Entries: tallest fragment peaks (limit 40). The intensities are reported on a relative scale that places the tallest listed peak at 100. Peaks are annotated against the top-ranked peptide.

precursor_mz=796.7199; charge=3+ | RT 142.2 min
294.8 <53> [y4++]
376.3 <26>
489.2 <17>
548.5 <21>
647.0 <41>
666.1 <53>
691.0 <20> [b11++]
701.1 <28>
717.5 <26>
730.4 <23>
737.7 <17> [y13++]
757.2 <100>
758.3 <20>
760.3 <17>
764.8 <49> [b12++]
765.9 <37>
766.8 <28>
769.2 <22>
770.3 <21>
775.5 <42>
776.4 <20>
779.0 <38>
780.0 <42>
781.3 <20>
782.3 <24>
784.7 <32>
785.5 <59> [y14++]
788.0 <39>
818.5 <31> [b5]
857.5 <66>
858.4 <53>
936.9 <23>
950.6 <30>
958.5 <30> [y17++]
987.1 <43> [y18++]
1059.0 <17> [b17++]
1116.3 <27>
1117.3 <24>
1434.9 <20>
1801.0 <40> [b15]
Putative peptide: (tmt)-WGPTFPSSYAGFSADC(cam)RPR
Confidence: strong
Formula: C105[13C]4H155N28[15N]O30S; Theoretical neutral mass: 2387.1320 Da; Error: +2.5 ppm; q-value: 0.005; From protein: Coiled-coil domain-containing protein 34 (CCDC34, Q96HJ3); Protein positions: 7-25; Precursor neutral mass: 2387.138 Da; Order not shown by the fragments: P3-F5, S7-G11, S13-D15, C16-R17, P18-R19

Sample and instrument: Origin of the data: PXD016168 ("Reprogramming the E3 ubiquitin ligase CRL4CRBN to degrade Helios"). Sample from Homo sapiens. The sample: run type: fraction series; strain: Jurkat; material: cells; health: T-cell acute lymphoblastic leukemia cell line; time: 4 hours; tmt channels: vehicle (DMSO) x3, ALV1 1 µM, ALV2 1 µM; fraction: 19. The enzyme used for digestion was trypsin. Tandem mass spectra were obtained on Orbitrap Fusion Lumos by means of CID fragmentation. Expect fragment mass errors of up to 0.5 m/z.